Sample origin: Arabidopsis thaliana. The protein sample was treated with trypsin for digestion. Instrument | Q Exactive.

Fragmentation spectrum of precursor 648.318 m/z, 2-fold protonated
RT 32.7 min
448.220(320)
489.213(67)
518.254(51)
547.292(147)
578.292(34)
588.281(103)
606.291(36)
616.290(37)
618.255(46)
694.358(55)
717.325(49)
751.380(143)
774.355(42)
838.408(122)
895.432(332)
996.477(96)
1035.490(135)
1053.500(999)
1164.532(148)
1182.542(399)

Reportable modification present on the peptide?
Modifications to report: none.

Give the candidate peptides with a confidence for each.
IEGTGSGFVWDK, very strong

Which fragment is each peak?
y10 1053.500, y11 1182.542, y8 895.432, y3 448.220, y11-H2O 1164.532, y4 547.292, y6 751.380, y10-H2O 1035.490, y7 838.408, y9 996.477, y5 694.358, y10-H2O^2 518.254